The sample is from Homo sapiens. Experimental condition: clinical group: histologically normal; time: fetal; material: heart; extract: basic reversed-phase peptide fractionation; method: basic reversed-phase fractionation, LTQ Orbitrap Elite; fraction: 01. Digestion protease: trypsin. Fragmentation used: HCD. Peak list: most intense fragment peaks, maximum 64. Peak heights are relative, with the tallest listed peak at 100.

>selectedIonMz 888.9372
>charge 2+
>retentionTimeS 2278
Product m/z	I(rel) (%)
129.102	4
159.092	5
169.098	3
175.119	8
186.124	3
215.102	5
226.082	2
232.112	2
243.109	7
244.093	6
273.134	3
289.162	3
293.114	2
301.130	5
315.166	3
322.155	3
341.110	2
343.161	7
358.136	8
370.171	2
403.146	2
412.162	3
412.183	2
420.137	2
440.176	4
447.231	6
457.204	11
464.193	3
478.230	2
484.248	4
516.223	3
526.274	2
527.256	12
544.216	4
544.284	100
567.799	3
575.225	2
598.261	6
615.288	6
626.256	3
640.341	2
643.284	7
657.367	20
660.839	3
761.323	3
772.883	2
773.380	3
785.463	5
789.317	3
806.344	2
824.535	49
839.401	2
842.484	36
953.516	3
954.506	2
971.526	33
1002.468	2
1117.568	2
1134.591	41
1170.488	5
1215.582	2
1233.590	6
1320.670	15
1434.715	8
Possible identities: {"VDQNWYEGKIPGTNR": "firm, 99%"}
Modifications: none
Matched intensity: 81%
Bonds covered: 13 of 14
Protein: Sorbin and SH3 domain-containing protein 2 (SORBS2, O94875)
Species: Homo sapiens
Precursor neutral mass: 1775.860 Da
Residues the ladder does not order: G12-T13
Ion assignments: 544.28 y5, 1134.59 y10, 842.48 y8, 971.53 y9, 657.37 y6, 1320.67 y11, 527.26 y5-NH3, 457.20 b4, 175.12 y1, 358.14 int DQN, 1434.72 y12, 343.16 b3, 643.28 b5, 243.11 int QN, 244.09 int DQ, 615.29 a5, 1233.59 b10, 447.23 y4, 785.46 y7, 159.09 imm W, 301.13 int NW, 215.10 b2, 440.18 b4-NH3, 544.22 int DQNW, 273.13 int NW-CO, 626.26 b5-NH3, 660.84 y11^2, 315.17 a3, 789.32 b6-NH3, 953.52 y9-H2O, 289.16 y2, 567.80 y10^2, 186.12 int GK, 464.19 int NWY, 773.38 y13-NH3^2, 640.34 y6-NH3, 839.40 y14^2, 293.11 int YE, 1215.58 b10-H2O, 954.51 y9-NH3, 526.27 y5-H2O, 478.23 int YEGK, 370.17 int PGTN, 772.88 y13-H2O^2, 1117.57 y10-NH3, 806.34 b6